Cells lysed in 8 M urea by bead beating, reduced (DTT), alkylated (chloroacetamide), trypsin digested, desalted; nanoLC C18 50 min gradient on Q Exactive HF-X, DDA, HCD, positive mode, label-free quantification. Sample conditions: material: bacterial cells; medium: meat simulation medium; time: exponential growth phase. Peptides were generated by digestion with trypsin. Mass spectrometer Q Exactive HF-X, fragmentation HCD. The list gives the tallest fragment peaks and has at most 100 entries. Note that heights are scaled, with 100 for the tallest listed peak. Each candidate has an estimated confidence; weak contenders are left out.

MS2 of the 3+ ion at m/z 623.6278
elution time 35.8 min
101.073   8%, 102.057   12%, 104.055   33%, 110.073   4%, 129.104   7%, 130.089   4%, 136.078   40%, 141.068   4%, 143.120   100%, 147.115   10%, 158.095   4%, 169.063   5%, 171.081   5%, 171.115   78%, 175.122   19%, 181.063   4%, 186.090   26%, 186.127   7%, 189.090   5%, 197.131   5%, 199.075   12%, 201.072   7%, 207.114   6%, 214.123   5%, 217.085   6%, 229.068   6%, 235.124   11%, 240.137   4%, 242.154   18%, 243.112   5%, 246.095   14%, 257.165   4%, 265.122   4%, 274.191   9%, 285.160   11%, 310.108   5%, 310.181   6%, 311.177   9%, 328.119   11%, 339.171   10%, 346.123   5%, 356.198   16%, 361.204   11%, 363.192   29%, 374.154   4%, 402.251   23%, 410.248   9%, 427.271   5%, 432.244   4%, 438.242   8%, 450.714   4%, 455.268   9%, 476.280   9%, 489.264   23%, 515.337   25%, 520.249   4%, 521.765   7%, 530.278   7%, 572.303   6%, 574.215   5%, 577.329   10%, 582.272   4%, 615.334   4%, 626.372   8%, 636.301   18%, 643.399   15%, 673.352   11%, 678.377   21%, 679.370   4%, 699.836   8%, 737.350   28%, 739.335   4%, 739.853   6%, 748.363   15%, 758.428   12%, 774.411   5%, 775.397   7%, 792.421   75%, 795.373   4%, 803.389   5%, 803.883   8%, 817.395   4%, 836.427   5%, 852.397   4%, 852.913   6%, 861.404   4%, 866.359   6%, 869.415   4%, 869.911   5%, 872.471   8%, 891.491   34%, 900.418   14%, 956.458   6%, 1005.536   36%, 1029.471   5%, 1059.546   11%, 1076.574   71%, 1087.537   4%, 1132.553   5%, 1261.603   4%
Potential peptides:
- MNQPHEEMNDQLQVR, 99%
Mods: none | Elemental formula: C75H121N25O27S2 | Monoisotopic mass: 1867.8305 Da | Error: +16.6 ppm | From protein: Lysine--tRNA ligase (lysS, A0A291BXU3) | Protein positions: 10-24 | Organism: Brochothrix thermosphacta | Observed mass: 1867.862 Da | Order taken from the database: none
Assignments: y1 175.122; y2 274.191; y3 402.251; y4 515.337; y5 643.399; y6 758.428; y7 872.471; y9 1132.553; y10 1261.603; y11++ 699.836; y12++ 748.363; y14++ 869.415; b2 246.095; b3 374.154; b7 866.359; y1-NH3 158.095; y2-NH3 257.165; y5-NH3 626.372; y12-NH3++ 739.853; y13-H2O++ 803.389; y13-NH3++ 803.883; b2-NH3 229.068; immonium Q 101.073; immonium E 102.057; immonium M 104.055; immonium H 110.073; y14++ 13C 869.911